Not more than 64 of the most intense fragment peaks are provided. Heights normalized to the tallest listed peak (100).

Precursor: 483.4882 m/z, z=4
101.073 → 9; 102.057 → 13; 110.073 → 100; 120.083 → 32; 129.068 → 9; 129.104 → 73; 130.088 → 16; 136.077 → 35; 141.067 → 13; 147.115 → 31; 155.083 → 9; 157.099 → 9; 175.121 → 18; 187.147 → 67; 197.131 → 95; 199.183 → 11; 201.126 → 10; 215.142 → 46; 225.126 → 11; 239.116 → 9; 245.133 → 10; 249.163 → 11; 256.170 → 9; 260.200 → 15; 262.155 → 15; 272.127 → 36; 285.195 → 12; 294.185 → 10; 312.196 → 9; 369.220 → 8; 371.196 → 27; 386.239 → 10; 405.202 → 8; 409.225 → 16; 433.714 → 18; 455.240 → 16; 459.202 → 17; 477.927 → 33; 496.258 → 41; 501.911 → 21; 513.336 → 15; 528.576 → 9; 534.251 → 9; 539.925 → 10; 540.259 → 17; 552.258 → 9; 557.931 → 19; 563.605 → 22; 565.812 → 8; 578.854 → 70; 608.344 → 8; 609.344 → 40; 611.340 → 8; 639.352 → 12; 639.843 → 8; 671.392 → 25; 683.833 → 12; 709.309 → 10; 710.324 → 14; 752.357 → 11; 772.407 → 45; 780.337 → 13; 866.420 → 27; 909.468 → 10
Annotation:
175.121,y1
262.155,y2
409.225,y3
496.258,y4
609.344,y5
772.407,y6
909.468,y7
455.240,y7 2+
683.833,y11 2+
752.357,y12 2+
501.911,y12 3+
539.925,y13 3+
563.605,y14 3+
225.126,b2-H2O
102.057,a1
215.142,a2
110.073,H immonium
120.083,F immonium
136.077,Y immonium
540.259,y13 3+ isotope
Rank 1: ELANHDENVHYISFSR
Probability: 99%
Not ruled out: none
PTMs: none
Matched intensity: 38%
Backbone bonds with an ion: 11 of 15
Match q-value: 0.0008

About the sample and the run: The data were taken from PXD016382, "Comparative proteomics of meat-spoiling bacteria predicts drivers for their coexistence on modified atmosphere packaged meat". Sample details: material: bacterial cells; medium: meat simulation medium; time: exponential growth phase. The protease here was trypsin. The instrument in this experiment was Q Exactive HF-X; ions were fragmented by HCD.